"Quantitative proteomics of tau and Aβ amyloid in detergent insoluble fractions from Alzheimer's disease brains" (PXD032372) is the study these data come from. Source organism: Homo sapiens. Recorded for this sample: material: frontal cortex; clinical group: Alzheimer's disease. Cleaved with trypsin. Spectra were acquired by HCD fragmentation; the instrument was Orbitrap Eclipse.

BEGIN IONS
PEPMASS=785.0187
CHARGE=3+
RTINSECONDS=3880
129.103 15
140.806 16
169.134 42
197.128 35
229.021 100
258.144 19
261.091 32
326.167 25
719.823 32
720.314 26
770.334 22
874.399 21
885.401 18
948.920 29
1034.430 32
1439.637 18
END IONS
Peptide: MEPVELDTPGHLC(cam)PDSPESSR
How sure: 90%
Alternatives: none in contention
Modifications: carbamidomethylation on C13 | Molecular formula: C97H153N27O37S2 | Calculated mass: 2352.0362 Da | Precursor mass error: -0.8 ppm | Share of listed intensity explained: 35% | Cleavages seen: 6 of 20 | Protein's organism: Homo sapiens | Measured neutral mass: 2352.034 Da
Peak identities: b2 261.091 | y13 2+ 719.823 | y14 2+ 770.334 | y8 874.399 | y17 2+ 948.920 | y9 1034.430